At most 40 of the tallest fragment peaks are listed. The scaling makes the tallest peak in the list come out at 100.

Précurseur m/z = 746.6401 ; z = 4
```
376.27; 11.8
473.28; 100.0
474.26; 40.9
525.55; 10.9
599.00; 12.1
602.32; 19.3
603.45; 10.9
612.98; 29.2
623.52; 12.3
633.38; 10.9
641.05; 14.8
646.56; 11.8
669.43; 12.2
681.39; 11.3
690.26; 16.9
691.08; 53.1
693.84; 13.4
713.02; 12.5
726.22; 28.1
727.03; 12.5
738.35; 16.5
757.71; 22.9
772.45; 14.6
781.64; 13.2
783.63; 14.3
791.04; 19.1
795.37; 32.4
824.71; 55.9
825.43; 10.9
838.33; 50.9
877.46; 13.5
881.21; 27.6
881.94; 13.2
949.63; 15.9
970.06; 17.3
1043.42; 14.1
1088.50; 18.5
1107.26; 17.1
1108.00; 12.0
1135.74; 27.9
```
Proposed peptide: [TMT6plex]-AHVNVDIAC[Carbamidomethyl]AVADGENAFQGLEPK[TMT6plex]
Chance of being right: 0.90
PTMs: a TMT 6/10/11-plex tag on the N-terminus, carbamidomethylation on C9 and a TMT 6/10/11-plex tag on K24
Matched intensity: 34%
Bonds covered: 9 of 23
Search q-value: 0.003
Observed mass: 2982.531 Da
Fragment matches: y1 376.27; y2 473.28; y3 602.32; y5 772.45; b8²⁺ 525.55; b10²⁺ 641.05; b11²⁺ 690.26; b12²⁺ 726.22; b13²⁺ 783.63; b4-H2O 633.38; y10²⁺ or b11-H2O²⁺ 681.39; y2 13C 474.26

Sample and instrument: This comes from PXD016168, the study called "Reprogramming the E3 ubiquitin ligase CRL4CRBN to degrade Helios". Sample origin: Homo sapiens. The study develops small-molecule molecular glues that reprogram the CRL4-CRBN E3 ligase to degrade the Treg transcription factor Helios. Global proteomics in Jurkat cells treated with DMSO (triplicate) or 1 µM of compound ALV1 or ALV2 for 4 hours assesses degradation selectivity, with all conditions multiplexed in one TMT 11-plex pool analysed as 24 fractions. Enzymatic digestion was performed using trypsin. MS instrument: Orbitrap Fusion Lumos | fragmentation: CID. Fragments were measured at unit resolution, so match them within 0.5 m/z.